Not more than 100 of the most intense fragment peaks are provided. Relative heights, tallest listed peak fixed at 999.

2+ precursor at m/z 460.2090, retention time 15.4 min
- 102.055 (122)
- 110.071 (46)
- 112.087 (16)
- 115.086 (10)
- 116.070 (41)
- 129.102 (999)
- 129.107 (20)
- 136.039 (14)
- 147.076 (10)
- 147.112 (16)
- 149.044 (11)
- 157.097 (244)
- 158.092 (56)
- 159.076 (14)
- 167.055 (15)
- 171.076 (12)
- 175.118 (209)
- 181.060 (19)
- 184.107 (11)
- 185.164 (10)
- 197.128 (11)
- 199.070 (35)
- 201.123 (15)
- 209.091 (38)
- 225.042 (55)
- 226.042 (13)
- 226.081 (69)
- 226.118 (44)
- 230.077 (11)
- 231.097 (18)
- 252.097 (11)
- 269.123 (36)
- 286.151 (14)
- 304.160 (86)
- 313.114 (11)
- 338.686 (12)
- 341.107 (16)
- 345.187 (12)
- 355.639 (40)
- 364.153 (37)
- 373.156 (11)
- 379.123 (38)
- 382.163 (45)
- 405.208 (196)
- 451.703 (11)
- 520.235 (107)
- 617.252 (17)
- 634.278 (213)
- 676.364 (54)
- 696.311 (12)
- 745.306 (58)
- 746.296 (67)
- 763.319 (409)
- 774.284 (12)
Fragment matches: y1 175.118, y2 304.160, y3 405.208, y4 520.235, y5 634.278, y6 763.319, y6(2+) 382.163, b2 157.097, y1-NH3 158.092, y2-H2O 286.151, y5-NH3 617.252, y6-NH3 746.296, y6-H2O(2+) 373.156, a2 129.102, int. ND 230.077, int. TE 231.097, imm(E) 102.055, imm(R-NH3) 112.087
Ranking:
  GVENDTER (confidence 99%)
Formula: C35H58N12O17
Theoretical neutral mass: 918.4043 Da
Error: -0.9 ppm
Explained intensity: 76%
Cleavages seen: 6 of 7
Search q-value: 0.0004
Observed mass: 918.403 Da

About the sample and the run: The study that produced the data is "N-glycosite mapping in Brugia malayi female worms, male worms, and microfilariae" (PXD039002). The sample comes from Brugia malayi. Enzyme used for proteolysis: trypsin. MS/MS on Q Exactive, fragmentation by HCD.